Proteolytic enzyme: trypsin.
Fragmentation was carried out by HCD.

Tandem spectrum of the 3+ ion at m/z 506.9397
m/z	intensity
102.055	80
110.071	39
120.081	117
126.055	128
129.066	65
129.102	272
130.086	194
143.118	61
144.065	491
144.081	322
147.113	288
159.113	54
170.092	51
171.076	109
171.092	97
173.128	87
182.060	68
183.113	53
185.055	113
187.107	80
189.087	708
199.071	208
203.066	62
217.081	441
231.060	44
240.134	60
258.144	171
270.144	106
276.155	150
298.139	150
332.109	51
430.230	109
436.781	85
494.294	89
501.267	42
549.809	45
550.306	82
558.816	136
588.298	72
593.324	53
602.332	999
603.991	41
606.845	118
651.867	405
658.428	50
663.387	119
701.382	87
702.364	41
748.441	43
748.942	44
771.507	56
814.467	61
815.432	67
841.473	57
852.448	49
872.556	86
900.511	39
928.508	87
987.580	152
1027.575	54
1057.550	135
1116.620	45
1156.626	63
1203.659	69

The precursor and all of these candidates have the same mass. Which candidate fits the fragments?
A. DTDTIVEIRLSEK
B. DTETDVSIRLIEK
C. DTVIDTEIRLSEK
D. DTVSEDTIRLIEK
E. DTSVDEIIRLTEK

Option D: DTVSEDTIRLIEK.

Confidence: very high, 99%
Fragment ions: 102.055 is immonium E, 129.102 is y1-18, 130.086 is y1-17, 147.113 is y1, 159.113 is internal VS-28, 187.107 is internal VS, 189.087 is a2, 199.071 is b2-18, 217.081 is b2, 258.144 is y2-18, 276.155 is y2, 298.139 is b3-18, 332.109 is internal SED, 436.781 is y7^2, 494.294 is y8^2, 501.267 is p-17^3, 549.809 is y9-18^2, 550.306 is y9-17^2, 558.816 is y9^2, 593.324 is y10-18^2, 602.332 is y10^2, 651.867 is y11^2, 658.428 is y5, 771.507 is y6, 872.556 is y7, 987.580 is y8, 1116.620 is y9, 1203.659 is y10